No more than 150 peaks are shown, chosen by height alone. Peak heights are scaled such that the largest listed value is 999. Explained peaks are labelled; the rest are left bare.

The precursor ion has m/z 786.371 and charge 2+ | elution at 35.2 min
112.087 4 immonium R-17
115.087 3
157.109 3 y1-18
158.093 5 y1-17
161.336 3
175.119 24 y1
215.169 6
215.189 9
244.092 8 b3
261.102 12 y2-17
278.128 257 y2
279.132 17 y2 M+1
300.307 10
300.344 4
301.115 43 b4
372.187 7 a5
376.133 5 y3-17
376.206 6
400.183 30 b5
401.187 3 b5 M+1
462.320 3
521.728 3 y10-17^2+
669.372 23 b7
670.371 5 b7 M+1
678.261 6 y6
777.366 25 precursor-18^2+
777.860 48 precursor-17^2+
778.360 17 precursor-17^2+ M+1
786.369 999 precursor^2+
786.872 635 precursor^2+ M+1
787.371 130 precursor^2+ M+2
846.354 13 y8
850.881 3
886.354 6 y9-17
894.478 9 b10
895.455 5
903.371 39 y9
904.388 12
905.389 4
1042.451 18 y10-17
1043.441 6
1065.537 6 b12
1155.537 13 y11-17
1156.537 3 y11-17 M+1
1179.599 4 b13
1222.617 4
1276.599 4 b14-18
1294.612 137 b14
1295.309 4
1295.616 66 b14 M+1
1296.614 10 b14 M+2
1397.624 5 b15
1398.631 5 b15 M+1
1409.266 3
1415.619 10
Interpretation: (+42.01)-SGGGVIRGPAGNNDCR
Confidence: 99%
Chemical formula: C61H102N24O23S
Monoisotopic mass: 1570.7270 Da
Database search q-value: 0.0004
Protein's organism: Mus musculus
Precursor neutral mass: 1570.727 Da
Residues the ladder does not order: S1-G3, I6-R7, P9-A10, G11-N12

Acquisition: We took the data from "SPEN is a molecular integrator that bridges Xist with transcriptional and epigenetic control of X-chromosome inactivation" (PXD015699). The sample was sourced from Mus musculus. The protease used was trypsin. The measurements used Q Exactive HF-X as the mass spectrometer and HCD for fragmentation.